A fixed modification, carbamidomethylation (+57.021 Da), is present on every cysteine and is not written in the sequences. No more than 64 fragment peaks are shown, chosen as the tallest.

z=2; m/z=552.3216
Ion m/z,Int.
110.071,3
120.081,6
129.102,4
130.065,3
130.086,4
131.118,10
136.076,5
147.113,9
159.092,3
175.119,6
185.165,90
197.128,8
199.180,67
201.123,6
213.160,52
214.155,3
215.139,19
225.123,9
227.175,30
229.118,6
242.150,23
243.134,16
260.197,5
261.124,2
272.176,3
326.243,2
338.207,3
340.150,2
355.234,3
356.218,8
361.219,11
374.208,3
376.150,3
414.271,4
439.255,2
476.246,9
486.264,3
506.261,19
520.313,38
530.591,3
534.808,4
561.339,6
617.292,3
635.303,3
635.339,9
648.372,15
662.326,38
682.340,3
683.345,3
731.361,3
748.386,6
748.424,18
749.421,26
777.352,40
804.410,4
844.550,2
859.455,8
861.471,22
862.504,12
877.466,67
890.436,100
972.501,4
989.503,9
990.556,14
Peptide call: LLEIDPYLK
Confidence in the match: probable
Next best: none found
Chemical formula: C53H86N10O15 | Calculated mass: 1102.6274 Da | Intensity explained: 32% | Bonds covered: 7 of 8 | Measured neutral mass: 1102.629 Da | Order taken from the database: P6-Y7
Assigned peaks: y1-H2O (129.10); y1-NH3 (130.09); imm(Y) (136.08); y1 (147.11); a2 (199.18); b2 (227.18); y2 (260.20); b3-H2O (338.21); b3 (356.22); int PYL (374.21); int DPY (376.15); y4 (520.31); y5 (635.34); y6 (748.42); y7-H2O (859.46); y7 (877.47); y8 (990.56)
Likely interfering peptide: LVLDWDSVR, charge 2, m/z 551.80; its peaks: y1 (175.12); b2 (213.16); b3 (326.24); y3 (361.22); y4 (476.25); y5 (662.33); y6 (777.35); y7 (890.44); y8 (989.50)

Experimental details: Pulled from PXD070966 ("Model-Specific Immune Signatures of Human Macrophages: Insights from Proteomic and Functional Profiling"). Source organism: Homo sapiens. Experimental condition: material: PBMC-derived macrophages; treatment: IFN-gamma; dose: 10 ng/mL; time: 48 h; medium: RPMI-1640 with 5% human serum and M-CSF. Cleavage enzyme: trypsin. Setup: Orbitrap Exploris 480, HCD.